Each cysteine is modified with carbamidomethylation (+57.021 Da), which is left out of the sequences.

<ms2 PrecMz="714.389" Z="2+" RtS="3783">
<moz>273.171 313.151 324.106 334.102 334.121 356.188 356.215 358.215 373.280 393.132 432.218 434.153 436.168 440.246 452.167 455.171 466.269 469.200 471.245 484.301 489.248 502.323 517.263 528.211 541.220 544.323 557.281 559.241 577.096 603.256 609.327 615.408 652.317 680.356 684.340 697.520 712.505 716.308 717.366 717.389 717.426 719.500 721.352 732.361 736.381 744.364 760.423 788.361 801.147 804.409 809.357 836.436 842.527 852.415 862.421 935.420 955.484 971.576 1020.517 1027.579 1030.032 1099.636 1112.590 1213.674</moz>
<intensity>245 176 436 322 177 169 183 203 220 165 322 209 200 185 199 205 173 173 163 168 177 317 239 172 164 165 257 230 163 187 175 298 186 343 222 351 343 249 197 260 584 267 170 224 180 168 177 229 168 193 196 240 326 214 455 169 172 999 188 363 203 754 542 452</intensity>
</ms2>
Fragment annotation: 971.576 [y8], 1099.636 [y10], 1213.674 [y11], 842.527 [y7], 502.323 [y4], 615.408 [y5], 373.280 [y3], 356.215 [LLE internal]
Leading candidate: DVNGAENLLEILK (confidence 99%)
PTMs: none; Molecular formula: C62H106N16O22; Share of listed intensity explained: 21%; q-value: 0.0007; Observed mass: 1426.763 Da; Residues whose order the peaks leave open: D1-V2, G4-A5, N7-L8, I11-K13

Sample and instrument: This one is from Arabidopsis thaliana. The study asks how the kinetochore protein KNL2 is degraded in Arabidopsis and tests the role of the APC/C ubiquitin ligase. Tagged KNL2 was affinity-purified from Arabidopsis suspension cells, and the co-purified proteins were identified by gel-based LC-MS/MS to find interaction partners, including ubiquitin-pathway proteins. Enzymatic digestion was performed using trypsin. MS instrument: maXis.